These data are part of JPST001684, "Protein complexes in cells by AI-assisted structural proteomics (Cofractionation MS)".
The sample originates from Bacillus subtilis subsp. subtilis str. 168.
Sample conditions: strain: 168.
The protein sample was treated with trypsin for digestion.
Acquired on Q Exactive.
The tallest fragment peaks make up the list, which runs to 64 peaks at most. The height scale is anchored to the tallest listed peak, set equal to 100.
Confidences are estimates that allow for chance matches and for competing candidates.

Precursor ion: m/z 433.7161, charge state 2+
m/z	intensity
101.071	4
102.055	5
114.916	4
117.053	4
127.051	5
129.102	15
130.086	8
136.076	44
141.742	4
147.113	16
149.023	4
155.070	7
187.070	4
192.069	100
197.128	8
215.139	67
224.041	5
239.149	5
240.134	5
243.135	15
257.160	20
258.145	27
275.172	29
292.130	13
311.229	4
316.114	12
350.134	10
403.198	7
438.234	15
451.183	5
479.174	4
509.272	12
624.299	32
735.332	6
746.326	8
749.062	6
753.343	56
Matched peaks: y1+ (147.113), y2+ (275.172), y3+ (438.234), y4+ (509.272), y5+ (624.299), y6+ (753.343), b2+ (243.135), y1-H2O+ (129.102), y1-NH3+ (130.086), y2-H2O+ (257.160), y2-NH3+ (258.145), y6-H2O+ (735.332), a2+ (215.139), internal-DA (187.070), internal-YQ (292.130), internal-EDA (316.114), internal-DAY (350.134), internal-EDAY (479.174), Imm-Q (101.071), Imm-E (102.055), Imm-Y (136.076)
Potential peptides:
  IEDAYQK 99%
Modifications: none | Monoisotopic mass: 865.4181 Da | Error: -0.6 ppm | Share of listed intensity explained: 70% | Backbone bonds with an ion: 6 of 6 | Protein: 2-oxoglutarate dehydrogenase E1 component (odhA, P23129) | Location: 518-524 | Neutral mass: 865.418 Da | Stretches of unproven order: none